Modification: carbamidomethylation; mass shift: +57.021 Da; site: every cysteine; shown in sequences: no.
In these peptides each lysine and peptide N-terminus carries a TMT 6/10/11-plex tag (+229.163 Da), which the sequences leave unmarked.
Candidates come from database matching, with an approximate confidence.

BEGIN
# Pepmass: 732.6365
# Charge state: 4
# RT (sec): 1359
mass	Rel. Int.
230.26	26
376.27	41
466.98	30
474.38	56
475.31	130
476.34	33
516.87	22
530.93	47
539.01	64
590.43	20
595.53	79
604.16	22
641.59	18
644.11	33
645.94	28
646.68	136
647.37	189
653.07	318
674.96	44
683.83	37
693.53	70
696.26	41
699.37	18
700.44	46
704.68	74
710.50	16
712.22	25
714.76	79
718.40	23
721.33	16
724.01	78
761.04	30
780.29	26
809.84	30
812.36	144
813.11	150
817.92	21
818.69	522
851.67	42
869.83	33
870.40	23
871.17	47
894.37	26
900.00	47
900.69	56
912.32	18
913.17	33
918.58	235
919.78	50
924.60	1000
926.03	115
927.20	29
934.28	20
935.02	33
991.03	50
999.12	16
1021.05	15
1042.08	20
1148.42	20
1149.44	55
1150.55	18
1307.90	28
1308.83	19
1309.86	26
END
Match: SGKNSQEDSEDSEEKDVK, 0.99
Mass error: -0.3 ppm | Protein match: Nuclear ubiquitous casein and cyclin-dependent kinase substrate 1 (Nucks1, Q80XU3) | Location: 50-67 | Protein's organism: Mus musculus | Observed mass: 2926.517 Da | Order not shown by the fragments: S1-Q6, S12-E13
Ions assigned: {"y1": 376.27, "y4 2+": 474.38, "y2": 475.31, "y2 13C": 476.34, "b6 2+": 530.93, "y5 2+": 539.01, "y3": 590.43, "b7 2+": 595.53, "y7 2+": 647.37, "b8 2+": 653.07, "b9 2+": 696.26, "b10 2+": 761.04, "y10 2+": 812.36, "b11 2+ or b16 3+": 818.69, "b14 2+": 991.03}

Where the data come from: Source organism: Mus musculus. CAPTURE2.0 biotin pull-down eluates digested on S-Trap micro columns, TMTsixplex labelled and pooled; nanoLC on ACQUITY BEH C18 column coupled to Orbitrap Eclipse Tribrid, LC-MS/MS. Recorded for this sample: strain: embryonic stem cells; material: cells; extract: CAPTURE2.0 biotin pull-down (biotinylated dCas9 with MIR-targeting sgRNAs). Proteins were digested with trypsin. Spectra were recorded on Orbitrap Eclipse using CID fragmentation. MS2 resolution: low (0.5 m/z tolerance).